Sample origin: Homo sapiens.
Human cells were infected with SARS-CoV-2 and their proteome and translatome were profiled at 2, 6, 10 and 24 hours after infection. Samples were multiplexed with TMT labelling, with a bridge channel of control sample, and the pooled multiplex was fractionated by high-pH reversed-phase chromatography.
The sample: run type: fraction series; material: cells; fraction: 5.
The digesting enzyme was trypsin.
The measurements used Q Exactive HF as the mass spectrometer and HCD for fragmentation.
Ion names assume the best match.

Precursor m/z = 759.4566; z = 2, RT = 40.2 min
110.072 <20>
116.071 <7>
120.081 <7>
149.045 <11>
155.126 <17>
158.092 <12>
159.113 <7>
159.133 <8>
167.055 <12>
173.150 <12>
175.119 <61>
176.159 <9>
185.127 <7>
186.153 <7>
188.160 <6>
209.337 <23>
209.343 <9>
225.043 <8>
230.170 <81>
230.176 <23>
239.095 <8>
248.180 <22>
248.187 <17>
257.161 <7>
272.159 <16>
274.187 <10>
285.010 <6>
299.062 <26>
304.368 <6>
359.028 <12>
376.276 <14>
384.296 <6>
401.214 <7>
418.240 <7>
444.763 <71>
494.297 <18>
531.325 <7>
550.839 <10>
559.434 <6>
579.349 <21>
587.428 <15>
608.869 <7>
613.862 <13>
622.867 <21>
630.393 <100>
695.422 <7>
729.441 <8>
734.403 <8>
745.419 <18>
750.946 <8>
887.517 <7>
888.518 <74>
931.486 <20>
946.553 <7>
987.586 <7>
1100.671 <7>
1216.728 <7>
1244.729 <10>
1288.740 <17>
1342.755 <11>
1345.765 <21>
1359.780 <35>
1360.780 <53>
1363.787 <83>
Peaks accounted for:
| m/z | ion |
|---|---|
| 175.119 | y1 +R |
| 274.187 | y2 +V |
| 418.240 | y4 +GS |
| 531.325 | y5 +L |
| 630.393 | y6 +V |
| 745.419 | y7 +D |
| 931.486 | y9 +GE |
| 587.428 | b1 +(+229.16)-K(+229.16) |
| 888.518 | b4 +GED |
| 987.586 | b5 +V |
| 494.297 | b5²⁺ |
| 1100.671 | b6 +L |
| 550.839 | b6²⁺ |
| 579.349 | b7²⁺ +G |
| 1244.729 | b8 +S |
| 622.867 | b8²⁺ |
| 158.092 | y1-NH3 |
| 257.161 | y2-NH3 |
| 401.214 | y4-NH3 |
| 613.862 | b8-H2O²⁺ |
| 559.434 | a1 |
| 1216.728 | a8 |
| 750.946 | p-NH3²⁺ |
| 230.170 | cleaved tag |
Ranked matches:
1. (+229.16)-K(+229.16)GEDVLGSVR (secure)
Mods: a TMT 6/10/11-plex tag on the N-terminus and a TMT 6/10/11-plex tag on K1 | Molecular formula: C60[13C]8H118N16[15N]2O20 | Cleavages seen: 8 of 9 | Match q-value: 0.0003 | Source protein: Methionine--tRNA ligase, cytoplasmic (MARS1, P56192) | Organism: Homo sapiens | Order taken from the database: G2-E3